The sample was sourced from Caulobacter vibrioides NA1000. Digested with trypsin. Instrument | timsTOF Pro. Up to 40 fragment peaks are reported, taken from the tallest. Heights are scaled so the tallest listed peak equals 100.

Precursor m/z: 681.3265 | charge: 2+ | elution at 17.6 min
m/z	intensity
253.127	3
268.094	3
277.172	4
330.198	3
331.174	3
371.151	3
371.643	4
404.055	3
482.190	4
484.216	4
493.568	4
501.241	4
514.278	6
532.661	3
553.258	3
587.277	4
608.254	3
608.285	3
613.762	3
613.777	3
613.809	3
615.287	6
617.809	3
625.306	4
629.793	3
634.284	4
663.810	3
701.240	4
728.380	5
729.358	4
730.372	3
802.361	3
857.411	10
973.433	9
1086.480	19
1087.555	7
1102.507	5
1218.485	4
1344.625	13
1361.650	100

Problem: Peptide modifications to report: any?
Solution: No reportable modification.

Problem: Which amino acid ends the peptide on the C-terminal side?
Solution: R = arginine.

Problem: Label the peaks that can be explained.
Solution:
m/z 501.241: y4
m/z 615.287: y5 +N
m/z 857.411: y7 +EL
m/z 1086.480: y9 +ND
m/z 634.284: b5
m/z 484.216: y4-NH3
m/z 729.358: b6-H2O
m/z 1361.650: p

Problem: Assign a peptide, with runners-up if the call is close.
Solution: FKNDELNNPDR
Confidence: confident, 99%
Lower-ranked matches: none found

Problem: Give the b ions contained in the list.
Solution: b5.

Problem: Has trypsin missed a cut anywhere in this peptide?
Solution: After K2; 1 in total.